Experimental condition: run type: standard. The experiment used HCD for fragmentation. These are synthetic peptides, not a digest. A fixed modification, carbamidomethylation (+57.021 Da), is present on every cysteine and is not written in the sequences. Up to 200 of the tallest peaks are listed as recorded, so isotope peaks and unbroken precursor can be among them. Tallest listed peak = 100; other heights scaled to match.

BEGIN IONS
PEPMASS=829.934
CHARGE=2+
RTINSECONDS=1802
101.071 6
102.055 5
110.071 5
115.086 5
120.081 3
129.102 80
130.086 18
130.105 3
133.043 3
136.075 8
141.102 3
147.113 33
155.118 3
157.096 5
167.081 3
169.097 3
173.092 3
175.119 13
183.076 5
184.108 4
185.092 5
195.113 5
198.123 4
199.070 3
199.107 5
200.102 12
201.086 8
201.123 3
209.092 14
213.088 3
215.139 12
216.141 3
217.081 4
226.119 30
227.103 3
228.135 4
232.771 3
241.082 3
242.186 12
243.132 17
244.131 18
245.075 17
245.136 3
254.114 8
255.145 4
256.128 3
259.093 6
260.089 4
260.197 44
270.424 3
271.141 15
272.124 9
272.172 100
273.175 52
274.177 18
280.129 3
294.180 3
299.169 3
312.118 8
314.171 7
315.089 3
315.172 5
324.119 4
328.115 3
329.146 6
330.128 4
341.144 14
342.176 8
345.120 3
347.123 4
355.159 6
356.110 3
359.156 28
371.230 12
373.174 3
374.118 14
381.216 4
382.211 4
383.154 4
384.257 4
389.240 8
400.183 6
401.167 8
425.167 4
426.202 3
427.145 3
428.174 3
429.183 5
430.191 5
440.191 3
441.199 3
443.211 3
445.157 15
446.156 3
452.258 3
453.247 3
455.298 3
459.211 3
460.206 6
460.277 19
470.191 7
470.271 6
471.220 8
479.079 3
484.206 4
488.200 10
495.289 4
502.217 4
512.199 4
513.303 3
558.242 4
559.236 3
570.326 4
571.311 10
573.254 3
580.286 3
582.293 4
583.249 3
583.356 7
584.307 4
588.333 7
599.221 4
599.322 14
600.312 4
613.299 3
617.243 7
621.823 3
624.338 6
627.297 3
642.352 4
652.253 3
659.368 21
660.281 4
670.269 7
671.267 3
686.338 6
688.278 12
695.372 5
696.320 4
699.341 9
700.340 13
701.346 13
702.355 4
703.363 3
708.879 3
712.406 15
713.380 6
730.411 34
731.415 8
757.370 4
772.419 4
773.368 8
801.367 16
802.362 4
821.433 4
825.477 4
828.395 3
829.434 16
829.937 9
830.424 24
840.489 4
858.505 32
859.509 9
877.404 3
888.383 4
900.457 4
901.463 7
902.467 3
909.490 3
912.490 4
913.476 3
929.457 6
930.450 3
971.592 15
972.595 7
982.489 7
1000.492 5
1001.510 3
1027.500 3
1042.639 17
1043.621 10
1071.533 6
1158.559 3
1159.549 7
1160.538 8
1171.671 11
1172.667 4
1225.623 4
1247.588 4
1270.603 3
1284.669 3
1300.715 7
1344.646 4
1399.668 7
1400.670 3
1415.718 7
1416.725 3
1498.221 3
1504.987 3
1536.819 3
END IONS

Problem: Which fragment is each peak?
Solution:
147.113	y(1)
260.197	y(2)
389.240	y(3)
460.277	y(4)
588.333	y(5)
659.368	y(6)
730.411	y(7)
858.505	y(8)
971.592	y(9)
1042.639	y(10)
1171.671	y(11)
1300.715	y(12)
772.419	y(14)++
244.131	b(2)
359.156	b(3)
488.200	b(4)
617.243	b(5)
688.278	b(6)
801.367	b(7)
929.457	b(8)
1000.492	b(9)
1071.533	b(10)
1399.668	b(13)
700.340	b(13)++
129.102	y(1)-H2O
130.086	y(1)-NH3
242.186	y(2)-H2O
371.230	y(3)-H2O
570.326	y(5)-H2O
571.311	y(5)-NH3
642.352	y(6)-NH3
712.406	y(7)-H2O
713.380	y(7)-NH3
840.489	y(8)-H2O
513.303	y(10)-NH3++
226.119	b(2)-H2O
227.103	b(2)-NH3
341.144	b(3)-H2O
470.191	b(4)-H2O
670.269	b(6)-H2O
982.489	b(9)-H2O
627.297	b(12)-NH3++
460.206	a(4)
660.281	a(6)
773.368	a(7)
901.463	a(8)
829.937	p++
173.092	int(EA-CO)
183.076	int(EA-H2O)
200.102	int(AQ)
201.086	int(EA)
215.139	int(EL-CO)
217.081	int(DE-CO)
241.082	int(EE-H2O)
243.132	int(EL)
245.075	int(DE)
259.093	int(EE)
271.141	int(AAQ)
312.118	int(EEA-H2O)
314.171	int(EAL)
329.146	int(QAE)
330.128	int(EEA)
342.176	int(AAQA)
355.159	int(KDE-H2O)
356.110	int(DEE-H2O)
373.174	int(KDE)
374.118	int(DEE)
400.183	int(AQAE)
443.211	int(EEAL)
445.157	int(DEEA)
502.217	int(KDEE)
101.071	imm(Q)
102.055	imm(E)
130.105	y(1)-H2O iso1
216.141	int(EL-CO) iso1
245.136	b(2) iso1
671.267	b(6)-H2O iso1
731.415	y(7) iso1
859.509	y(8) iso1
902.467	a(8) iso1
972.595	y(9) iso1
1172.667	y(11) iso1
1400.670	b(13) iso1

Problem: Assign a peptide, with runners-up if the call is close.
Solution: DKDEEALKAAQAELK (prob. 0.99)

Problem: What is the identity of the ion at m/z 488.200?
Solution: mz=488.200; ion=b(4); description=the first 4 residues (DKDE), charge 1+

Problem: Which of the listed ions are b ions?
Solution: b2, b3, b4, b5, b6, b7, b8, b9, b10 and b13.

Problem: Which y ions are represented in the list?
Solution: y1, y2, y3, y4, y5, y6, y7, y8, y9, y10, y11, y12 and y14.